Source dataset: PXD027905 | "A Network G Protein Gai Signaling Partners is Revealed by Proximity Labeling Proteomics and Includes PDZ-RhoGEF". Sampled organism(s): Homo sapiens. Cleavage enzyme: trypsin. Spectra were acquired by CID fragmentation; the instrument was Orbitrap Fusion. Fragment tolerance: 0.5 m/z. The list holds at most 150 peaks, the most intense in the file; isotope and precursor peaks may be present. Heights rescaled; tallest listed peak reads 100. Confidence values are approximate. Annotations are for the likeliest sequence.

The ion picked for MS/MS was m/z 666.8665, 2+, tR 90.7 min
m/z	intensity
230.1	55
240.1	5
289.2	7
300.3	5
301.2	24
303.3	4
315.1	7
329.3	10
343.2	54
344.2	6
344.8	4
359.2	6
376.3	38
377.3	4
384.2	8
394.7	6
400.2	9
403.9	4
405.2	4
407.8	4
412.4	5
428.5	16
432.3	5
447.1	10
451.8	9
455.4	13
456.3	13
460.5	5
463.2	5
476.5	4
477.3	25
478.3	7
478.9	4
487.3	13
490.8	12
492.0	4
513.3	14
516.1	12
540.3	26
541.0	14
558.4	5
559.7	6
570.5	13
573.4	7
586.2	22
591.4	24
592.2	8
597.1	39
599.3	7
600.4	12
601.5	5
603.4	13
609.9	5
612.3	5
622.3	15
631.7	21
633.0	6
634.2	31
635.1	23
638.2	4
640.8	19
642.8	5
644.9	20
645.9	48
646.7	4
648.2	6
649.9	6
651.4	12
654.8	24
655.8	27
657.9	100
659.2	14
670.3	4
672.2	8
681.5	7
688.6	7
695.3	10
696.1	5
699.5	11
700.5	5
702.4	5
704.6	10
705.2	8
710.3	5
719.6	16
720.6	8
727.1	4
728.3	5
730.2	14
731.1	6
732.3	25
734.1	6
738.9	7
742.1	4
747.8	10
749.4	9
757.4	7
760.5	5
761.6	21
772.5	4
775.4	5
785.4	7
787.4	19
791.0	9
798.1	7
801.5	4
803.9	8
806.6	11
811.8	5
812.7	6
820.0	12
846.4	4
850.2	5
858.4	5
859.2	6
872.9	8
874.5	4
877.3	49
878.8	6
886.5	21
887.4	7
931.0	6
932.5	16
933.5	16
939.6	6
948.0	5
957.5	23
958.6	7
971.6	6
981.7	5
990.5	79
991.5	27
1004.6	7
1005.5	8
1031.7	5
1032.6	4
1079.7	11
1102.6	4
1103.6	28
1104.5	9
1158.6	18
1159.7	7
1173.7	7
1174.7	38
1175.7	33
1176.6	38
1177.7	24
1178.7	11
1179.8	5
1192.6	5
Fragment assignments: 289.2 (y(3) +GGR); 376.3 (y(4) +S); 447.1 (y(5) +A); 603.4 (y(7) +GV); 877.3 (y(10) +GGC[+57.0215]); 990.5 (y(11) +L); 343.2 (b(1) +[+229.1629]-L); 456.3 (b(2) +L); 513.3 (b(3) +G); 787.4 (b(6) +GC[+57.0215]G); 886.5 (b(7) +V); 957.5 (b(8) +A); 1158.6 (b(11) +SGG); 586.2 (y(7)-NH3); 315.1 (a(1)); 702.4 (a(5)); 657.9 (prec-H2O 2+); 377.3 (y(4) isotope); 887.4 (b(7) isotope); 958.6 (b(8) isotope); 991.5 (y(11) isotope); 1159.7 (b(11) isotope)
Call: [+229.1629]-LLGGC[+57.0215]GVASGGR (near certain)
Chemical formula: C52[13C]4H98N17[15N]O17S
Precursor error: +0.1 ppm
Bonds covered: 9 of 11
Protein's organism: Homo sapiens
Measured neutral mass: 1331.718 Da